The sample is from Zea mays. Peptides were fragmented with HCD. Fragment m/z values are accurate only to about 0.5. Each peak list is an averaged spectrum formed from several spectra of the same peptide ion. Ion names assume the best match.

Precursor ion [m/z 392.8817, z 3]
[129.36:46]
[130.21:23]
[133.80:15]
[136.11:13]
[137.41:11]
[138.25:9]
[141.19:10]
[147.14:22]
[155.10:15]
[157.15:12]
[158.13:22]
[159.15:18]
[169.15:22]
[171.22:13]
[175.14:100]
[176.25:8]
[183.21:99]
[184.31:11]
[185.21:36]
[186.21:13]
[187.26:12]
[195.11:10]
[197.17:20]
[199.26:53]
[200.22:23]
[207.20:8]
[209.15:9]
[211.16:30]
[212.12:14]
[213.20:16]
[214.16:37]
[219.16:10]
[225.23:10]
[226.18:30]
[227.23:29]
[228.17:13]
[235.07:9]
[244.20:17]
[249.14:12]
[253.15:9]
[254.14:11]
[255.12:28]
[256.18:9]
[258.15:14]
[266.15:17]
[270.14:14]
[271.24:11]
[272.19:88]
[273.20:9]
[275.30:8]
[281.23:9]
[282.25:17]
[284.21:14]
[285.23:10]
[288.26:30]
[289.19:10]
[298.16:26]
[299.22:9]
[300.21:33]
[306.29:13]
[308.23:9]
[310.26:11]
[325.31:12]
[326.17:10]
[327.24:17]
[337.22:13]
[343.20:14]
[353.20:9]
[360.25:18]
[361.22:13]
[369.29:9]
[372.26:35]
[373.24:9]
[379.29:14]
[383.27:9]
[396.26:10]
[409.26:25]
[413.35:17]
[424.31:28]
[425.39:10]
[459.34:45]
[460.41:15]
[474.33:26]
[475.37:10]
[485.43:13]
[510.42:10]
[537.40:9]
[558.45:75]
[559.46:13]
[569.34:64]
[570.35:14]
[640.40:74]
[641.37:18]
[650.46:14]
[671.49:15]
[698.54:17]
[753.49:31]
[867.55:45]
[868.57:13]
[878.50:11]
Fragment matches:
| m/z | ion |
|---|---|
| 175.14 | y1 |
| 183.21 | a2 |
| 272.19 | y2 |
| 640.40 | y5 |
| 569.34 | y4 |
| 867.55 | y7 |
| 214.16 | y5+++ |
| 753.49 | y6 |
| 211.16 | b2 |
| 424.31 | b4 |
| 409.26 | y3 |
| 158.13 | y1-NH3 |
| 641.37 | y5 M+1 |
| 282.25 | a3 |
| 570.35 | y4 M+1 |
| 868.57 | y7 M+1 |
| 157.15 | y1-H2O |
| 310.26 | b3 |
| 425.39 | b4 M+1 |
| 537.40 | b5 |
Match: PIVNLAC(+57.02)HPR (99%)
Modifications: carbamidomethylation on C7 | Monoisotopic mass: 1175.6233 Da | Cleavages seen: 8 of 9